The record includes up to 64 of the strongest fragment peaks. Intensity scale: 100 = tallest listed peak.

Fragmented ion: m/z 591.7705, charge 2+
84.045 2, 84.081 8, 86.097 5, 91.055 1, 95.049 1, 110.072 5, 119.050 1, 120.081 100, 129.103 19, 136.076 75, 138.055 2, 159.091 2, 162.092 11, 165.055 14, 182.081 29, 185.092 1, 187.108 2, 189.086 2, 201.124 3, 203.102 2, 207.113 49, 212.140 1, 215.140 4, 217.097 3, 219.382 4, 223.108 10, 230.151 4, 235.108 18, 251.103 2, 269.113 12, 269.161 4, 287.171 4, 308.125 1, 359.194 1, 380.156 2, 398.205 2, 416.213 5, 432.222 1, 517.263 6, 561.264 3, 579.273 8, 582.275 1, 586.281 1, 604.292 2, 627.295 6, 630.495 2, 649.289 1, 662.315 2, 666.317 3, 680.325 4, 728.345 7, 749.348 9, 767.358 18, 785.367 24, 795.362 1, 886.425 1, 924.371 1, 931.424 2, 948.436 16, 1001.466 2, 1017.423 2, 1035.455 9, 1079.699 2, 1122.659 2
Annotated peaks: 182.08 y1 | 269.11 y2 | 627.30 y5 | 728.35 y6 | 785.37 y7 | 948.44 y8 | 1035.46 y9 | 235.11 b2 | 1001.47 b9 | 251.10 y2-H2O | 767.36 y7-H2O | 217.10 b2-H2O | 380.16 b3-H2O | 666.32 b6-H2O | 795.36 b7-H2O | 207.11 a2 | 189.09 int TS | 212.14 int TK-H2O | 230.15 int TK | 269.16 int GTK-H2O | 287.17 int GTK | 308.13 int SYG | 359.19 int TKE | 416.21 int GTKE | 84.05 immonium E-H2O | 84.08 immonium K-NH3 | 120.08 immonium F | 136.08 immonium Y
Best candidate: FSYGTKETSY
Posterior probability: 99%
Alternatives: nothing close
Modifications: none | Elemental formula: C54H75N11O19 | Theoretical neutral mass: 1181.5241 Da | Intensity explained: 74% | Backbone bonds with an ion: 7 of 9 | Protein match: Sorting and assembly machinery component 50 homolog (SAMM50, Q9Y512) | Precursor neutral mass: 1181.526 Da | Residues whose order the peaks leave open: K6-T8

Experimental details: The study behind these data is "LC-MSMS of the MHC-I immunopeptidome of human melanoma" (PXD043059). The specimen is from Homo sapiens. The sample: extract: MHC class I immunoprecipitated peptides. These peptides were analyzed without prior protease digestion. Measured on orbitrap.